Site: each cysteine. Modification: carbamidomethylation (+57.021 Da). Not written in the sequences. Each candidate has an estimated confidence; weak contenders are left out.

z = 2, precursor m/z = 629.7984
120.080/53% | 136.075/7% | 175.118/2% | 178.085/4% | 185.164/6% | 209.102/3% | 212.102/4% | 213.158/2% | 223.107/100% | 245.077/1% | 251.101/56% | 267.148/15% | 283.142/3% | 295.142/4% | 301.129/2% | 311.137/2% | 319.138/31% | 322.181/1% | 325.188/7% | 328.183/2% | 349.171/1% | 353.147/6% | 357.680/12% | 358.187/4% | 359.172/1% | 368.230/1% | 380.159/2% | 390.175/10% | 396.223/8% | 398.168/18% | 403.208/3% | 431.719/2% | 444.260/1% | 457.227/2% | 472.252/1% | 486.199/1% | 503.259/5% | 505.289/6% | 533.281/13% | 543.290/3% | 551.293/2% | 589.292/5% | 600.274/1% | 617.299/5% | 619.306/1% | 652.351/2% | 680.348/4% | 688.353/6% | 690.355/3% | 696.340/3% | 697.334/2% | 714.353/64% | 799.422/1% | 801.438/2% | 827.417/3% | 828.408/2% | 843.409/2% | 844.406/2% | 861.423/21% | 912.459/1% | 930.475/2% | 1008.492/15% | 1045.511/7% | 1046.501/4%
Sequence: SYFFPNLAHY, 0.99
Mods: none
Calculated mass: 1257.5819 Da
Precursor error: +0.3 ppm
Bond coverage: 7 of 9
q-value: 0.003
Taxon: Caenorhabditis elegans
Neutral mass: 1257.582 Da
Order taken from the database: S1-Y2, H9-Y10
Annotation: 319.138 is y2, 390.175 is y3, 503.259 is y4, 617.299 is y5, 714.353 is y6, 357.680 is y6^2, 861.423 is y7, 1008.492 is y8, 251.101 is b2, 398.168 is b3, 301.129 is y2-18, 600.274 is y5-17, 349.171 is y6-17^2, 380.159 is b3-18, 223.107 is a2, 209.102 is internal AH, 212.102 is internal PN, 267.148 is internal FF-28, 283.142 is internal YF-28, 295.142 is internal FF, 311.137 is internal YF, 325.188 is internal PNL, 359.172 is internal FPN, 396.223 is internal PNLA, 472.252 is internal FPNL, 533.281 is internal PNLAH, 120.080 is imm(F), 136.075 is imm(Y)

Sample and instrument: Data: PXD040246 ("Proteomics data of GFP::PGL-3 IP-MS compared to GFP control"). Sample origin: Caenorhabditis elegans. The sample: material: embryos; treatment: heat stress (26 °C); extract: GFP-Trap immunoprecipitation. The proteins had been digested by trypsin. Mass spectrometer: Orbitrap Exploris 480. Fragmentation method: HCD.